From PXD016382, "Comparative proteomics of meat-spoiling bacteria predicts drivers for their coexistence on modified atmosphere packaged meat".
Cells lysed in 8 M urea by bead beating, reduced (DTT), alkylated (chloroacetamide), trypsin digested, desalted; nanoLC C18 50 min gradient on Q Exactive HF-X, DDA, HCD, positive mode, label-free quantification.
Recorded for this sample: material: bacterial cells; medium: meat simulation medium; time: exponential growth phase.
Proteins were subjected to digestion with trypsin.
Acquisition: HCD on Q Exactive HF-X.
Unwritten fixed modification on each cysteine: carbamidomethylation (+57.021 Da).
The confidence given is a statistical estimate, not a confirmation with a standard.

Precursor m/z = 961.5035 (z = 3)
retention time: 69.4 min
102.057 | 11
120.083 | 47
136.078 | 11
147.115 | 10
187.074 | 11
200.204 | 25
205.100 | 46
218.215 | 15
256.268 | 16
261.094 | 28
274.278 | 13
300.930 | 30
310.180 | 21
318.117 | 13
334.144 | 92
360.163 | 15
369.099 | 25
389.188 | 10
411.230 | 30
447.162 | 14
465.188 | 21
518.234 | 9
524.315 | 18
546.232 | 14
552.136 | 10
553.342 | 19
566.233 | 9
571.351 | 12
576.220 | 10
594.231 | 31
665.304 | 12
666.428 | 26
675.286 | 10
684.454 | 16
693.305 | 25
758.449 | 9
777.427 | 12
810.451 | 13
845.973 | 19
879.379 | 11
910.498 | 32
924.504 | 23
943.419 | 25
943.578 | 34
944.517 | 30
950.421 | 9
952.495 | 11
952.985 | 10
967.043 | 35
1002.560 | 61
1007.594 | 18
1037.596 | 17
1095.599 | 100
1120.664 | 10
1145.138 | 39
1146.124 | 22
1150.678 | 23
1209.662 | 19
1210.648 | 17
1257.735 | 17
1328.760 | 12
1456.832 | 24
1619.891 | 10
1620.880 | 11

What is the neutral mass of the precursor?
Evaluating 3 × (m/z − 1.00728) gives 2881.489 Da.

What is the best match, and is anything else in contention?
1. FGEMEVWALEAYGAAHILQEILTYK [99%]

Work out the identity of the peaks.
102.057 = imm. E, 120.083 = imm. F, 136.078 = imm. Y, 147.115 = y1+, 187.074 = int GE, 205.100 = b2+, 261.094 = int EM, 310.180 = y2+, 318.117 = int GEM, 334.144 = b3+, 360.163 = int MEV, 411.230 = y3+, 447.162 = int GEME, 465.188 = b4+, 524.315 = y4+, 566.233 = a5+, 576.220 = b5-H2O+, 594.231 = b5+, 665.304 = a6+, 675.286 = b6-H2O+, 693.305 = b6+, 810.451 = y14++, 845.973 = y15++, 879.379 = b7+, 910.498 = y16++, 950.421 = b8+, 967.043 = y17++, 1002.560 = y18++, 1007.594 = y8+, 1095.599 = y19++, 1120.664 = y9+, 1145.138 = y20++, 1209.662 = y21++, 1257.735 = y10+, 1328.760 = y11+, 1456.832 = y13+, 1619.891 = y14+

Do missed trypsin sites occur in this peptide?
Zero.